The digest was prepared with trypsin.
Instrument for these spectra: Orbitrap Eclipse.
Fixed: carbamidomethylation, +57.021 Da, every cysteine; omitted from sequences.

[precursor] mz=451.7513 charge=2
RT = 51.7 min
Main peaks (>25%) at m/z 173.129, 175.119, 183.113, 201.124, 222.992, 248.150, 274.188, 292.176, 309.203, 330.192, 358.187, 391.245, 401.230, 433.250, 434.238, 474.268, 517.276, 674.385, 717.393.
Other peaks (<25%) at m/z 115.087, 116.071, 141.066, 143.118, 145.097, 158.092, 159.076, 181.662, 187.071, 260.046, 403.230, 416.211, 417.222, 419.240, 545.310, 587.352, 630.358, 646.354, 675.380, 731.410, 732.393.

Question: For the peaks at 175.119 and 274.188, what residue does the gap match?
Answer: Gap of 99.069 observed, consistent with residue mass 99.068 for valine (V).

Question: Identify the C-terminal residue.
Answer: R, that is, arginine.

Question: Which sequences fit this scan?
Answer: EVSIAEVR
How sure: firm, 99%

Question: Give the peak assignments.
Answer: 158.092 is y1-NH3; 175.119 is y1; 201.124 is a2; 274.188 is y2; 403.230 is y3; 474.268 is y4; 587.352 is y5; 674.385 is y6

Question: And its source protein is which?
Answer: Homoserine dehydrogenase (hom, P9WPX1), residues 379 to 386.